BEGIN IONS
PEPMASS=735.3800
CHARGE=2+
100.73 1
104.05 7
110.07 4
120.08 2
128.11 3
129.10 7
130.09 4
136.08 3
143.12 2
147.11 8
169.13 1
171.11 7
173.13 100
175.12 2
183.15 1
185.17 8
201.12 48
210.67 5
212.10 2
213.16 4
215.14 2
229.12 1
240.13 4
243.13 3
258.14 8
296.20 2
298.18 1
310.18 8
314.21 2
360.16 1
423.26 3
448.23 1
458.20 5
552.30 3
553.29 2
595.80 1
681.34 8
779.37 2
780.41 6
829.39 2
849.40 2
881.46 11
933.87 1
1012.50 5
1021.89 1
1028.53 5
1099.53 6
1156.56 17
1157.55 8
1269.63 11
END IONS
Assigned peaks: 147.11 [y1], 310.18 [y2], 423.26 [y3], 552.30 [y4], 681.34 [y5], 780.41 [y6], 881.46 [y7], 1012.50 [y8], 1099.53 [y9], 1156.56 [y10], 1269.63 [y11], 201.12 [b2], 314.21 [b3], 129.10 [y1-H2O], 130.09 [y1-NH3], 296.20 [b3-H2O], 173.13 [a2], 143.12 [internal-LG-CO], 171.11 [internal-LG], 229.12 [internal-VE], 240.13 [internal-LGS-H2O], 243.13 [internal-EI], 258.14 [internal-LGS], 104.05 [immonium M], 136.08 [immonium Y]
Interpretation: SILGSMTVEEIYK [confident, 99%]
Mods: none
Formula: C65H108N14O22S
Calculated mass: 1468.7483 Da
Intensity explained: 80%
Order not fixed by the main ion series: S1-I2

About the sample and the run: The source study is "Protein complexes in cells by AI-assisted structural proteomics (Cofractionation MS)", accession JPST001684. The sample was obtained from Bacillus subtilis subsp. subtilis str. 168. Sample details: strain: 168. Digestion enzyme: trypsin. Instrument | Q Exactive.